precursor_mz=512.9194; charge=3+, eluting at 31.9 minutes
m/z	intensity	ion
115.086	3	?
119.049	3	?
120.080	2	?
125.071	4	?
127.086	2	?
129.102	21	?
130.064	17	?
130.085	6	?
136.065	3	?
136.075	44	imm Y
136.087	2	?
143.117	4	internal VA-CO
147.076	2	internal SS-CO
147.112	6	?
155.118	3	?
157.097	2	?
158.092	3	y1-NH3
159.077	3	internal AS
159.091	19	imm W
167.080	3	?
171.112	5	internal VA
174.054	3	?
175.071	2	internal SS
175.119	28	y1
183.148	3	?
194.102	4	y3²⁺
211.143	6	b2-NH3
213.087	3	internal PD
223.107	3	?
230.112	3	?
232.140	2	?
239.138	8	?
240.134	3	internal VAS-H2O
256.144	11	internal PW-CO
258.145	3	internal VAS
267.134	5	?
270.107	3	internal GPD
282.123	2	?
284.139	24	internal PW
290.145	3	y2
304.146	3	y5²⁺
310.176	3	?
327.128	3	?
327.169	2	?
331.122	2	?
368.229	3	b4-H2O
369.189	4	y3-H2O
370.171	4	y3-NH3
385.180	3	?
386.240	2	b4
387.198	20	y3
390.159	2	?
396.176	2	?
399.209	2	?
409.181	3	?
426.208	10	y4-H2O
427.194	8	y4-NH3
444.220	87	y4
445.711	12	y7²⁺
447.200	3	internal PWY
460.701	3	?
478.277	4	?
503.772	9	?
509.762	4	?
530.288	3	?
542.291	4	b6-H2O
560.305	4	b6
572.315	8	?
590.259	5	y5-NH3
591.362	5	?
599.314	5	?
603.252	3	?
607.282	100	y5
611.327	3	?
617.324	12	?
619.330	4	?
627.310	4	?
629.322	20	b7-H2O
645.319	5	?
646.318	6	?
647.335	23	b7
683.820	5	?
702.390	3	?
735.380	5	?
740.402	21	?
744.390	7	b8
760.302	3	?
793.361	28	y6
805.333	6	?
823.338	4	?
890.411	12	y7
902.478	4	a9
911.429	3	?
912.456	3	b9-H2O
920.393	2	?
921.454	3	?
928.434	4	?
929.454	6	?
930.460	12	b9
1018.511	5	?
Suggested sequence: KVASSSSPWYGPDR
ID confidence: 0.99
Molecular formula: C68H101N19O22
Explained intensity: 66%
Cleavages seen: 9 of 13
Protein match: Chlorophyll a-b binding protein, chloroplastic (KIW84_072345, A0A9D4ZX17)
Neutral mass: 1535.736 Da

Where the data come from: Material from Lathyrus oleraceus was analysed. Sample details: material: chloroplast membrane fraction; extract: sucrose gradient membrane fraction, in-gel tryptic digest. The protease here was trypsin. What were the spectra measured on? Orbitrap Eclipse.